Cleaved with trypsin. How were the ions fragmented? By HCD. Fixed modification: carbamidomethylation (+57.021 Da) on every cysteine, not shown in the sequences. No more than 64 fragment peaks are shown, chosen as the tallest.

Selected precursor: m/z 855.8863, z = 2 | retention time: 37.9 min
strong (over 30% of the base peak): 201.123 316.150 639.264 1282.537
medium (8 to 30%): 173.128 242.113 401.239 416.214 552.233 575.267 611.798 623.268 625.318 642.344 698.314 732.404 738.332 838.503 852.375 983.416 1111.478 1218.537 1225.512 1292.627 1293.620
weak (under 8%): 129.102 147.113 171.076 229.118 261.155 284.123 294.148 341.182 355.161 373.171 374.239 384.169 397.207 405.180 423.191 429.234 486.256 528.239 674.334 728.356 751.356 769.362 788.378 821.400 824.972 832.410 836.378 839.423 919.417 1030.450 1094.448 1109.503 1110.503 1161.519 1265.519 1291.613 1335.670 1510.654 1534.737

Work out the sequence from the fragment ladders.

Precursor: m/z 855.8863; charge: 2+; neutral mass: 1709.758 Da.

The y series goes from the C-terminus, and its starting value is water plus a proton (19.018):
y1 147.113: +128.095 = K
y2 294.148: +147.035 = M(+15.99)
y3 423.191: +129.043 = E
y4 552.233: +129.042 = E
y5 639.264: +87.031 = S
y6 738.332: +99.068 = V
y7 852.375: +114.043 = N
y8 983.416: +131.041 = M
y9 1111.478: +128.062 = Q
y10 1225.512: +114.034 = N
y11 1282.537: +57.025 = G
y13 1510.654: +228.117 = tentatively D + L/I, or E + V, order unknown
Remaining mass between the last y ion and MH+: 200.11 = tentatively L/I + S, or T + V, order unknown

b ladder from the N-terminus, baseline proton = 1.007:
b2 201.123: +200.116 = tentatively L/I + S, or T + V, order unknown
b3 316.150: +115.027 = D
b4 429.234: +113.084 = L/I
b5 486.256: +57.022 = G
b7 728.356: +242.100 = tentatively N + Q, order unknown

That gives [200.116]DLGNQMNVSEEM(ox)K; these steps do not settle the rest. Mass does not tell L from I, so L stands for either.

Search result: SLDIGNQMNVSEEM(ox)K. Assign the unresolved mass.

200.116: SL, 200.116 by calculation
The peptide's calculated mass is 1709.760 Da.

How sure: high, 99%
Labelled peaks:
147.113: y1
294.148: y2
423.191: y3
552.233: y4
639.264: y5
738.332: y6
852.375: y7
983.416: y8
1111.478: y9
1225.512: y10
1282.537: y11
698.314: y12(2+)
1510.654: y13
201.123: b2
316.150: b3
429.234: b4
486.256: b5
728.356: b7
129.102: y1-18
405.180: y3-18
575.267: y5-64
674.334: y6-64
788.378: y7-64
919.417: y8-64
1094.448: y9-17
1161.519: y10-64
1218.537: y11-64
1265.519: y11-17
173.128: a2
401.239: a4
229.118: int(LD)